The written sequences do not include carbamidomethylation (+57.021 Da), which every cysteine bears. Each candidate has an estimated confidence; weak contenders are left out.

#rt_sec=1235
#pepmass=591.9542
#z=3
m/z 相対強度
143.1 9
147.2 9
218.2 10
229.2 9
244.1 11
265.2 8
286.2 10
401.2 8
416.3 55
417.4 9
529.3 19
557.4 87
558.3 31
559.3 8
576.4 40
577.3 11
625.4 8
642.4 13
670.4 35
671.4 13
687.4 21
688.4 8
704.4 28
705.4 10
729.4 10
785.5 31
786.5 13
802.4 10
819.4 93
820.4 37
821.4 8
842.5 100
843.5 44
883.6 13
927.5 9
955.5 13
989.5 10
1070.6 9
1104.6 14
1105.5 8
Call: DRDGIIDGLDQCPTAK [very high, 99%]
Modifications: only the fixed ones
Calculated mass: 1772.8363 Da
Bonds covered: 10 of 15
Organism: Nitrosopumilus maritimus
Neutral mass: 1772.841 Da
Order not fixed by the main ion series: D1-I5, P13-T14
Annotated peaks: 147.2 y1, 218.2 y2, 244.1 a2, 416.3 y4, 417.4 y4 iso1, 529.3 a5, 557.4 b5, 558.3 b5 iso1, 576.4 y5, 577.3 y5 iso1, 642.4 a6, 670.4 b6, 671.4 b6 iso1, 687.4 y6-NH3, 688.4 y6-NH3 iso1, 704.4 y6, 705.4 y6 iso1, 785.5 b7, 786.5 b7 iso1, 802.4 y7-NH3, 819.4 y7, 820.4 y7 iso1, 842.5 b8, 843.5 b8 iso1, 955.5 b9, 989.5 y9, 1070.6 b10, 1104.6 y10, 1105.5 y10 iso1

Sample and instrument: organism=Nitrosopumilus maritimus SCM1. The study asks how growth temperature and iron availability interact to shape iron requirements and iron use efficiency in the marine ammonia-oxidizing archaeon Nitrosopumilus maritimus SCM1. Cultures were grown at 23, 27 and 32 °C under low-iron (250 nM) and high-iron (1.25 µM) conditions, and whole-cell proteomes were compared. Experimental condition: strain: SCM1; material: whole cells; medium: trace metal clean medium with 1 mM ammonia. Peptides were produced with trypsin as the protease. Data acquired on Orbitrap Fusion. Fragment m/z values are accurate only to about 0.5.